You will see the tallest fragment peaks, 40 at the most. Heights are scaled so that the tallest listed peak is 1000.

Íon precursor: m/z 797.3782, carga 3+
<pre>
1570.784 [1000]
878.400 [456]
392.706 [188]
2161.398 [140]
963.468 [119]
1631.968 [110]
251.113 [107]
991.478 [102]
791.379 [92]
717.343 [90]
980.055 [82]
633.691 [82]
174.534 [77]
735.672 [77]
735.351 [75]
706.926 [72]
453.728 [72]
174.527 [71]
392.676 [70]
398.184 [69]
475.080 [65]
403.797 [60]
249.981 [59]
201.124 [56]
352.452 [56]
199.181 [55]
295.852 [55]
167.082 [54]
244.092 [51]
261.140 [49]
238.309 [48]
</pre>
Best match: [Acetyl]-AHFLSHVEYC[Carbamidomethyl]LISC[Carbamidomethyl]QDQLK
Reliability: good, 90%
Mods: acetylation on the N-terminus, carbamidomethylation on C10 and carbamidomethylation on C14; Formula: C105H160N28O32S2; Calculated mass: 2389.1195 Da; Intensity explained: 29%; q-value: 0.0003; Protein: Protein rogdi (A0A3Q0KMR3); Taxon: Schistosoma mansoni; Order not shown by the fragments: A1-H2, L4-H6, V7-E8, Y9-L11, C14-K19
Assignments: y6 (791.379), y7 (878.400), y8 (991.478), b2 (251.113), b3 (398.184), b6 (735.351), b8 (963.468), b6-18 (717.343)

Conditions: Material from Schistosoma mansoni was analysed. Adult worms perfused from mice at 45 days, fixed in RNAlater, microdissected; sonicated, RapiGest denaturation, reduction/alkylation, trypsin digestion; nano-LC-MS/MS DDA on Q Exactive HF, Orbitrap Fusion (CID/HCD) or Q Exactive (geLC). The sample: material: esophageal fragment; time: adult, 45 days after mouse infection. Proteins were digested with trypsin.